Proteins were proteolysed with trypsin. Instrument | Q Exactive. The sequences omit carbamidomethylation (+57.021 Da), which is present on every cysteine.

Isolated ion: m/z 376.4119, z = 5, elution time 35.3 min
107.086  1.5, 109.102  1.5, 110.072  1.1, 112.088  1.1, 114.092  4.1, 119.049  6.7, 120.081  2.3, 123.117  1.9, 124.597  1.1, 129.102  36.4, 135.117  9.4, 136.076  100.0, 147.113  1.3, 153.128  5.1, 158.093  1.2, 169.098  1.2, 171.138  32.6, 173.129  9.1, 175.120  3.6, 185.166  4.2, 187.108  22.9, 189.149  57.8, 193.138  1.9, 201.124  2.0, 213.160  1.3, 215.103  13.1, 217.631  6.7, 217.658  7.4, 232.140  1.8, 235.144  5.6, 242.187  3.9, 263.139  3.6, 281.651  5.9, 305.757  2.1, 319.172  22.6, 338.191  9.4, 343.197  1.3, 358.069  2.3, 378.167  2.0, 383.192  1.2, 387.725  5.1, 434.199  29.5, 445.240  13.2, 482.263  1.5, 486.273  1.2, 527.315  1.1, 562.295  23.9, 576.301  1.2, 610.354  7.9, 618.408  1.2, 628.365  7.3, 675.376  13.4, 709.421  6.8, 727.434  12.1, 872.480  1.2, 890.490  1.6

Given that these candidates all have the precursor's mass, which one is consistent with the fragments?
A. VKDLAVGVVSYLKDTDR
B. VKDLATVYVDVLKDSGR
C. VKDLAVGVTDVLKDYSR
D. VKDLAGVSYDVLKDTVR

B, i.e. VKDLATVYVDVLKDSGR.

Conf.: 0.99
Ions assigned:
immonium Y	136.076
y4+	434.199
y5+	562.295
internal-VD-CO	187.108
y3+	319.172
y6+	675.376
y8++	445.240
internal-VD	215.103
b7+	727.434
y6++	338.191
internal-TV-CO	173.129
b6-H2O+	610.354
b6+	628.365
b7-H2O+	709.421
y5++	281.651
internal-VY-CO	235.144
y7++	387.725
internal-VL-CO	185.166
internal-LK	242.187
internal-VY	263.139
y1+	175.120
internal-TV	201.124
internal-YVD	378.167
y2+	232.140
b8+	890.490
b3+	343.197
internal-VL	213.160
b8-H2O+	872.480
y10++	576.301
y1-NH3+	158.093
immonium R-NH3	112.088
b5+	527.315